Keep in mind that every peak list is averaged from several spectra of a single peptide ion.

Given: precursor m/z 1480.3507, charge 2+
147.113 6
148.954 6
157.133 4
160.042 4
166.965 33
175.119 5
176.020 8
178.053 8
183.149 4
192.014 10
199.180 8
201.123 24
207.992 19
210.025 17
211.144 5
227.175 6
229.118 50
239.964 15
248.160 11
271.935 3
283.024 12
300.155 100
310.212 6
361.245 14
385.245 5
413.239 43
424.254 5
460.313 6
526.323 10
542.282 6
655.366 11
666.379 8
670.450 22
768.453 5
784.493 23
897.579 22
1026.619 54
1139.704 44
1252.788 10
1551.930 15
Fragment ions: 147.113 [y1 +K]; 248.160 [y2 +T]; 361.245 [y3 +I]; 460.313 [y4 +V]; 670.450 [y6 +PL]; 784.493 [y7 +N]; 897.579 [y8 +I]; 1026.619 [y9 +E]; 1139.704 [y10 +I]; 1252.788 [y11 +L]; 1551.930 [y14 +DLA]; 300.155 [internal DLA]; 310.212 [internal PLV]; 413.239 [internal DLAL]; 424.254 [internal NPLV]
Proposed peptide: IFM(ox)GLATIFLERDLALIEINPLVITK
Match confidence: probable
Next best: nothing close
Modifications: oxidation on M3 | Chemical formula: C139H231N31O37S | Explained intensity: 57% | Cleavages seen: 11 of 25 | Source protein: Succinate--CoA ligase [ADP-forming] subunit beta (sucC, P0A836) | Location: 180-205

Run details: The sample is from Escherichia coli. Fragmentation: HCD.